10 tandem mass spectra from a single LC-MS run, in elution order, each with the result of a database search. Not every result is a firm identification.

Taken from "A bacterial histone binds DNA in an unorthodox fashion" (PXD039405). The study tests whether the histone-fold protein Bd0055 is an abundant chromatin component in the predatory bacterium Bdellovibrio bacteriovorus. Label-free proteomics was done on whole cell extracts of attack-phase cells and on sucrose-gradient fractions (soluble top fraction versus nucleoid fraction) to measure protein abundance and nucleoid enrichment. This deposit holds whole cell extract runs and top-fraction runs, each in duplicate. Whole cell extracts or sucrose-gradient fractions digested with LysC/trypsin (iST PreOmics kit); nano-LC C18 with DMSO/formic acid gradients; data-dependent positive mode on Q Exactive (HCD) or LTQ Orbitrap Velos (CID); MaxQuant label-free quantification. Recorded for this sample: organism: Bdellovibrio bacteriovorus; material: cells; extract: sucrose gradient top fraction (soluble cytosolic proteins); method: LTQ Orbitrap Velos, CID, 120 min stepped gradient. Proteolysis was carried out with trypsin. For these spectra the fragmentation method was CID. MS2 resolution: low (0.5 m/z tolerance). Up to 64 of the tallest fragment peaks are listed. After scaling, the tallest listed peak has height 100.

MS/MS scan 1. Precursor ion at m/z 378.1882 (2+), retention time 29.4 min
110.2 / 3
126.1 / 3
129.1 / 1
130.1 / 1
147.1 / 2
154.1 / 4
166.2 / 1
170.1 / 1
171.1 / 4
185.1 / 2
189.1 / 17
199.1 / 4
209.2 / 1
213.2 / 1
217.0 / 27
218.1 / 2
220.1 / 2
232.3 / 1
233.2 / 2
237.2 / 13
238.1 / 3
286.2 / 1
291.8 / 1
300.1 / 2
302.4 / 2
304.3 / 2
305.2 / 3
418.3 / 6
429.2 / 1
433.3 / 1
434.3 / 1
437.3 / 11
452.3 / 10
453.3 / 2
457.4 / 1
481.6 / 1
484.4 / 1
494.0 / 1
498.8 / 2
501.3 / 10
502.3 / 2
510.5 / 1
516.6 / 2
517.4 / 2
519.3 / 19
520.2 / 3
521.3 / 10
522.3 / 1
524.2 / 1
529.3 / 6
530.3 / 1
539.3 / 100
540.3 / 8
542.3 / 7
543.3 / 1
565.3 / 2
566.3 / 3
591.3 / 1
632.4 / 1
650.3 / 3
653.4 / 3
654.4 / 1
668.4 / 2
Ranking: unidentified

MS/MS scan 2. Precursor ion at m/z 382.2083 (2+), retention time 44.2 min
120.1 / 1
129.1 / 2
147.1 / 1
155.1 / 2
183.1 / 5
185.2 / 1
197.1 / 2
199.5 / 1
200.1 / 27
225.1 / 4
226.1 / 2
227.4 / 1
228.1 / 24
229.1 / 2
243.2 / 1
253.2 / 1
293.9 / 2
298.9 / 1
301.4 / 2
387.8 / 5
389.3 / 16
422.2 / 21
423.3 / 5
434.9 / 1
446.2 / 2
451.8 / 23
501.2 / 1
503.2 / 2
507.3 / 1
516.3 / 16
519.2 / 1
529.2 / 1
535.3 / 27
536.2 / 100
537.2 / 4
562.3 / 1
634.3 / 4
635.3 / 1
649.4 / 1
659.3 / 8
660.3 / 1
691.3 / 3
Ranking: {"NLFAGNK": 0.95}
Molecular formula: C34H54N10O10 | Error: -0.5 ppm | Intensity explained: 52% | Order not fixed by the main ion series: N1-L2, G5-K7
Ions assigned: a2+ 200.1 | b2+ 228.1 | y4+ 389.3 | b4+ 446.2 | y5+ 536.2 | y5+ isotope 537.2

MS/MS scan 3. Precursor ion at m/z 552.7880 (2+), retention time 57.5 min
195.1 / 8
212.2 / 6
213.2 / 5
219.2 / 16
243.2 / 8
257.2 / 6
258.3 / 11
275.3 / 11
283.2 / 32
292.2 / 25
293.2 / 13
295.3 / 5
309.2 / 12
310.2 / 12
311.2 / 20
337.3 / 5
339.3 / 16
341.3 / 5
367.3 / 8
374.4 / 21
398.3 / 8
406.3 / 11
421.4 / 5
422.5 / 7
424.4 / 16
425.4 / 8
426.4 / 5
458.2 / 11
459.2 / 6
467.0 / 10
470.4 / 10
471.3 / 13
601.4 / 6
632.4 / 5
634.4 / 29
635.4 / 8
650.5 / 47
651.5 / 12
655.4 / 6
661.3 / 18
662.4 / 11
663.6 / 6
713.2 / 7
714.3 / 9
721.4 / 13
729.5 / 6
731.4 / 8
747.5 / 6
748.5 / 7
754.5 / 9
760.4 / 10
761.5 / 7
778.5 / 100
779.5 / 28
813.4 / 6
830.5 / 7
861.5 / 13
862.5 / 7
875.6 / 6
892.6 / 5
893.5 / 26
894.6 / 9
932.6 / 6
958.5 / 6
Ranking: {"NPDGAYLVQK": 0.99}
Molecular formula: C49H77N13O16 | Error: +0.3 ppm | Intensity explained: 47% | Order not fixed by the main ion series: N1-P2, Y6-L7
Ions assigned: b2-NH3+ 195.1 | b2+ 212.2 | y2-H2O+ 257.2 | y2-NH3+ 258.3 | y2+ 275.3 | b3-H2O+ 309.2 | b4-NH3+ 367.3 | y3+ 374.4 | y4-NH3+ 470.4 | b6-NH3+ 601.4 | y5+ 650.5 | y5+ isotope 651.5 | b7-NH3+ 714.3 | y6+ 721.4 | b7+ 731.4 | y7+ 778.5 | y7+ isotope 779.5 | b8-NH3+ 813.4 | b8+ 830.5 | y8-H2O+ 875.6 | y8+ 893.5 | y8+ isotope 894.6 | b9+ 958.5

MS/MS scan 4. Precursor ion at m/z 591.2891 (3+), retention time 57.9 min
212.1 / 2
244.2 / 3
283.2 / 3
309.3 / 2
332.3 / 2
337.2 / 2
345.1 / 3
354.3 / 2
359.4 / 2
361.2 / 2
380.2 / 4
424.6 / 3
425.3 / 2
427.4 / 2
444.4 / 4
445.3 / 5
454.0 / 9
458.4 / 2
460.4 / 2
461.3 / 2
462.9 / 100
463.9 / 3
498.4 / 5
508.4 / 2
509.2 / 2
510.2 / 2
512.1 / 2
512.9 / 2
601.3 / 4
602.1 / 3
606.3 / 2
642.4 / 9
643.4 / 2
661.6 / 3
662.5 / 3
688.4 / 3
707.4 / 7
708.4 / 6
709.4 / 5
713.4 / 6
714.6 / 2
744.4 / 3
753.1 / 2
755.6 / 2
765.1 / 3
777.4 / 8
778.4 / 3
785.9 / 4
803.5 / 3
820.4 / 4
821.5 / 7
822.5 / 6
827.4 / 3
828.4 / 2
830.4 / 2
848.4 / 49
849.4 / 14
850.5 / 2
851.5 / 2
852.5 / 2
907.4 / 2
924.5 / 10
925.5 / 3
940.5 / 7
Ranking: unassigned

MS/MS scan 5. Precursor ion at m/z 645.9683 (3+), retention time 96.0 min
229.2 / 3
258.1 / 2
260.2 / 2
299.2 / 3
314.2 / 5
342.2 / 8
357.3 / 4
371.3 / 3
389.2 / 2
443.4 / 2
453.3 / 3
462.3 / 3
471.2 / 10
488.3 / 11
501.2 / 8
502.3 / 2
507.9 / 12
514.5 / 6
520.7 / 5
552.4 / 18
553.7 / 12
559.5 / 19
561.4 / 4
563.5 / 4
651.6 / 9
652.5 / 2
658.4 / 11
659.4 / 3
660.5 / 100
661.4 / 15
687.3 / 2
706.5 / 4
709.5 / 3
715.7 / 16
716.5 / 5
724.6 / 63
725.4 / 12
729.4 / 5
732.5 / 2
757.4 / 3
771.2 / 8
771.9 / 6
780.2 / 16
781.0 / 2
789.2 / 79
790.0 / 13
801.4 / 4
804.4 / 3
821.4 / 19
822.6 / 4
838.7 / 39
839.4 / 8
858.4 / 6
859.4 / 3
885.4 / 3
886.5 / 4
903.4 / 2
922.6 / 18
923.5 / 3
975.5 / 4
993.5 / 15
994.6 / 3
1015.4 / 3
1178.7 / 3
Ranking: {"EMVEQGTFREDLYYR": 0.98}
Molecular formula: C85H126N22O28S | Error: -0.1 ppm | Intensity explained: 62% | Order not fixed by the main ion series: E1-M2, G6-F8, D11-L12, Y13-R15
Ions assigned: b3-H2O+ 342.2 | b4-H2O+ 471.2 | y3+ 501.2 | y3+ isotope 502.3 | y7++ 507.9 | y13+++ 559.5 | y10-H2O++ 651.6 | y10++ 660.5 | y11-H2O++ or y11-NH3++ 715.7 | y11++ 724.6 | y5+ 729.4 | b7-H2O+ 757.4 | y12-H2O++ or y12-NH3++ 780.2 | y12++ 789.2 | y13++ 838.7 | y6+ 858.4 | y6+ isotope 859.4 | b8+ 922.6 | b8+ isotope 923.5

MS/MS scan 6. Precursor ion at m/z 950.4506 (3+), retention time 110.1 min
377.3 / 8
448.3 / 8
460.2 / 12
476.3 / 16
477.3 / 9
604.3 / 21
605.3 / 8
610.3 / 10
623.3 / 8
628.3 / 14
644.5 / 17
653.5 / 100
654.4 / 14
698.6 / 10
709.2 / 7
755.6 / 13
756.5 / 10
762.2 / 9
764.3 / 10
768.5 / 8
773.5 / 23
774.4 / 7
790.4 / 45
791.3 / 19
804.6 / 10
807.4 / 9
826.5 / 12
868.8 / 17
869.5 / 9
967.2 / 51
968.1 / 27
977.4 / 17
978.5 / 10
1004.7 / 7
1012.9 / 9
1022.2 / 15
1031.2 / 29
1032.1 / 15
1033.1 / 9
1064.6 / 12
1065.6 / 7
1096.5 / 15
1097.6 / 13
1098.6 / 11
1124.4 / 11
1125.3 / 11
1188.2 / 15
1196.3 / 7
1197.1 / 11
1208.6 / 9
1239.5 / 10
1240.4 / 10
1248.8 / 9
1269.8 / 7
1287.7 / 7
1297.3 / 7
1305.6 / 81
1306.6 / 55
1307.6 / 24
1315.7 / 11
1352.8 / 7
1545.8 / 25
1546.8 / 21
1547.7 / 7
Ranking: no peptide assigned

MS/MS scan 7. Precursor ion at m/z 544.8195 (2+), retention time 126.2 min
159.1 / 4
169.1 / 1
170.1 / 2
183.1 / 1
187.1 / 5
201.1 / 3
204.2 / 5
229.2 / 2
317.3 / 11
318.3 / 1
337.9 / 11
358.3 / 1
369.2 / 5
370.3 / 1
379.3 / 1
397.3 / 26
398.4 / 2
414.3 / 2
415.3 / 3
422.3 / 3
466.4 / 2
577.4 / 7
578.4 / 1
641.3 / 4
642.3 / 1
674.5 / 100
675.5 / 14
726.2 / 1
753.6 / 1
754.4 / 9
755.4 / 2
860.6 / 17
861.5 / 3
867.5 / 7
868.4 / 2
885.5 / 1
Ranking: no peptide assigned

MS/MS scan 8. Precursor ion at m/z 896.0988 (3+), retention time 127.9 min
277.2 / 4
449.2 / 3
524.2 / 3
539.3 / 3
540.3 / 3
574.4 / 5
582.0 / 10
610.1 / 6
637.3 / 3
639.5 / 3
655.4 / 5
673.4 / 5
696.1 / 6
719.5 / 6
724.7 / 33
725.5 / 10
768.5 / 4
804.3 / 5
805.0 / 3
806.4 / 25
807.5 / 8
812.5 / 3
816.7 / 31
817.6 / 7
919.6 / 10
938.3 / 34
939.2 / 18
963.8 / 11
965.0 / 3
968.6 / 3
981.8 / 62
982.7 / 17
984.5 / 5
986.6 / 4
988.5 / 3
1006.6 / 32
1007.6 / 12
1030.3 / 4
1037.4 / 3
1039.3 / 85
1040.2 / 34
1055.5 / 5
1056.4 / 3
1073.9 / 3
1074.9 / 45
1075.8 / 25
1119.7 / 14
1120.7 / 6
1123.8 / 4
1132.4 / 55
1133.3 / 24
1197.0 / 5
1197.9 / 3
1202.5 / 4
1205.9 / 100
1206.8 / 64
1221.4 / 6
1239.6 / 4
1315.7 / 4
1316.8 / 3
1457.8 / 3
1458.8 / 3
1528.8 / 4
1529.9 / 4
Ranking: unidentified

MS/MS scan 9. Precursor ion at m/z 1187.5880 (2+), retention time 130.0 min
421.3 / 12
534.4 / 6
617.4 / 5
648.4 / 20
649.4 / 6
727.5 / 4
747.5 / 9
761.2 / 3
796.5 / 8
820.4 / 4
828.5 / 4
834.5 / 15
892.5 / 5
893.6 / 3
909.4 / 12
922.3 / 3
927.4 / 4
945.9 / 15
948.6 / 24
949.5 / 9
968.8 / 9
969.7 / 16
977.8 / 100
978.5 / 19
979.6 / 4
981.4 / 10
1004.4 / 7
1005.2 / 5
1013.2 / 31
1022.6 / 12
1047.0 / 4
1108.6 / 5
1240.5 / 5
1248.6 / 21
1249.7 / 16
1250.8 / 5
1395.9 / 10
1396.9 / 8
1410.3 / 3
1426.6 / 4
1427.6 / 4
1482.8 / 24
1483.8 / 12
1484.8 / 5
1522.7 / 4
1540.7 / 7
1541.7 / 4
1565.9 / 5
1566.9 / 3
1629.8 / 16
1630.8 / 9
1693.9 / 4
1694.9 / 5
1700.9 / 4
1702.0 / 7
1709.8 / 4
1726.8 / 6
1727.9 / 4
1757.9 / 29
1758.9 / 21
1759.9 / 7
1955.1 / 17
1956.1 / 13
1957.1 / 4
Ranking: no confident match

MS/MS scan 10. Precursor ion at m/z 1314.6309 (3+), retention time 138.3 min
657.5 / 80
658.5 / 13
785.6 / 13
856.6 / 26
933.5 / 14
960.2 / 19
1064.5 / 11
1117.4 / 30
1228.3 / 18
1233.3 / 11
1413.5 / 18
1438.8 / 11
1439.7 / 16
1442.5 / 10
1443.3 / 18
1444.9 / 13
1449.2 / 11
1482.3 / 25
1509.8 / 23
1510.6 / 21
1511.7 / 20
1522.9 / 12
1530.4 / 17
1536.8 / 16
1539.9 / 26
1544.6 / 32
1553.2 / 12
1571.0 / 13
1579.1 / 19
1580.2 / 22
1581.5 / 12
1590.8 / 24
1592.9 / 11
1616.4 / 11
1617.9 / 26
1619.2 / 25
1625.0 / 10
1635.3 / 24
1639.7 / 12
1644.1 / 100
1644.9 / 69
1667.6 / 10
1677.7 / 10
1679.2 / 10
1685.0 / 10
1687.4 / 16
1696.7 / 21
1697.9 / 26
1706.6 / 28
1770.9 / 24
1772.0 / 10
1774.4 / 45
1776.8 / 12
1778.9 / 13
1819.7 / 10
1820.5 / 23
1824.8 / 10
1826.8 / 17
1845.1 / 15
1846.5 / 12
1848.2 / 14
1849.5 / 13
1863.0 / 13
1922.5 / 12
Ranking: not identified